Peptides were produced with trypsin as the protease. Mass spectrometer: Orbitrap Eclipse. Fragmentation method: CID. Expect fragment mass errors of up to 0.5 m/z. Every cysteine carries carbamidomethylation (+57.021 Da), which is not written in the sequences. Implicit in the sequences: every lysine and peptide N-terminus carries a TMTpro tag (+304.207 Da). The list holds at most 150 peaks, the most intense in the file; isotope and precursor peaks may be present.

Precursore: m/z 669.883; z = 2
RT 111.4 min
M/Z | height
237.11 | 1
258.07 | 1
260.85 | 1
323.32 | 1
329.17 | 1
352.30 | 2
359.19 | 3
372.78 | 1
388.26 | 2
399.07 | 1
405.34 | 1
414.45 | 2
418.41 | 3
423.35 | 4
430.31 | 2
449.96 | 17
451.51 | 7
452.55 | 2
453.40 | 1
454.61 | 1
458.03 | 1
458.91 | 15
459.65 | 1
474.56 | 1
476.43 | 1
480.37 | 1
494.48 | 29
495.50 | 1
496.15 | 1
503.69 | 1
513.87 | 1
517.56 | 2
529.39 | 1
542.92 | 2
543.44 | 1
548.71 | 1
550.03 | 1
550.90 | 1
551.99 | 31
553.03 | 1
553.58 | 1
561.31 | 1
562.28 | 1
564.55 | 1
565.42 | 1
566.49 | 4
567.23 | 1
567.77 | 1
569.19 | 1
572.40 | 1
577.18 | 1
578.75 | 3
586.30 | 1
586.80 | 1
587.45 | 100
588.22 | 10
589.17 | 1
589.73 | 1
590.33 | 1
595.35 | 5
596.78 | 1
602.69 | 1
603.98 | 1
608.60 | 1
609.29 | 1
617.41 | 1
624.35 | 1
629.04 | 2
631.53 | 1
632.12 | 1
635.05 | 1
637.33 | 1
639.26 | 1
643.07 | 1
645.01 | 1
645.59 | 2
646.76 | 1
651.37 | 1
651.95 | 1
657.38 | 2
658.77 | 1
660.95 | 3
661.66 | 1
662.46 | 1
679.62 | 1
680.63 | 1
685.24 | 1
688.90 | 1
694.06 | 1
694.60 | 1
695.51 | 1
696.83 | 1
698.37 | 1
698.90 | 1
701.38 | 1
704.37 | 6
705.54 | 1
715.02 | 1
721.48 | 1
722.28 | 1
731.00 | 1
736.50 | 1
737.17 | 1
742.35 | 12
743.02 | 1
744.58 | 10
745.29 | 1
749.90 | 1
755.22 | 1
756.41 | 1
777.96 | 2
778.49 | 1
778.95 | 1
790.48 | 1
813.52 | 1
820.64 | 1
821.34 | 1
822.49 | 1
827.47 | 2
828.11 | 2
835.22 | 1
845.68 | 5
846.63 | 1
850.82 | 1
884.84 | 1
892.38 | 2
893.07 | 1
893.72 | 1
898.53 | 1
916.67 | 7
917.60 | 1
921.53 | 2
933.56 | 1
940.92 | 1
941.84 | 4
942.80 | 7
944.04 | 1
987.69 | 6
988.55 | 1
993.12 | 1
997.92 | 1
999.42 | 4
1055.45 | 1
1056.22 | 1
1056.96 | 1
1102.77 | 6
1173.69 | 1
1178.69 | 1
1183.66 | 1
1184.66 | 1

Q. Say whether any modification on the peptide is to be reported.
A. Nope.

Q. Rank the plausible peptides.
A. IVQVTAADAF
Assignment confidence: 99%

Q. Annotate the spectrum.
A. b1 at 418.41 | y4 at 423.35 | y5 at 494.48 | y5 M+1 at 495.50 | b2 at 517.56 | y6 at 595.35 | b3 at 645.59 | b3 M+1 at 646.76 | precursor-H2O²⁺ at 660.95 | b4 at 744.58 | b5 at 845.68 | b5 M+1 at 846.63 | b6 at 916.67 | b6 M+1 at 917.60 | y9 at 921.53 | b7 at 987.69 | b7 M+1 at 988.55 | b8 at 1102.77

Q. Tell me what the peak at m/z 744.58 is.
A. The identity of the m/z 744.58 peak is b4: the first 4 residues (IVQV), charge 1+.

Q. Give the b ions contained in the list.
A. b1, b2, b3, b4, b5, b6, b7 and b8.

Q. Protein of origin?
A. Excitatory amino acid transporter 1 (Slc1a3, P56564), residues 161 to 170.

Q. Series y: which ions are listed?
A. y4, y5, y6 and y9.